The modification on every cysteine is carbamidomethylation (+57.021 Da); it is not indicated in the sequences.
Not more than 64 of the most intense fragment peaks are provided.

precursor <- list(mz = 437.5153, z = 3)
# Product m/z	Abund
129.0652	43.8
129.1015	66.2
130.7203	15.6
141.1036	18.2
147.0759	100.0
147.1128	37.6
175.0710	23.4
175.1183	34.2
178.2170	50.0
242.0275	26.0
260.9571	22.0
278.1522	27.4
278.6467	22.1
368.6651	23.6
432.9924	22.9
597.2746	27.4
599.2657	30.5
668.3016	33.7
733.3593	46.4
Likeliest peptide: SSSDHEATAM[Oxidation]MK [more likely than not, 80%]; else SSSDHEATAMM[Oxidation]K [less likely, 10%]
The fragments leave the site open.
Source protein: Outer mitochondrial transmembrane helix translocase (ATAD1, Q8NBU5) | Residues: 202-213
Ions assigned for the first candidate: 147.1128 = y1; 278.1522 = y2; 597.2746 = y5; 668.3016 = y6; 175.0710 = b2; 129.1015 = y1-18; 147.0759 = a2

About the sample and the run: The specimen is from Homo sapiens. Recorded for this sample: material: retinal pigment epithelium, organelle-enriched fraction; clinical group: early AMD (Minnesota Grading System stage 2). Enzymatic digestion was performed using trypsin. Data acquired on Orbitrap Fusion Lumos.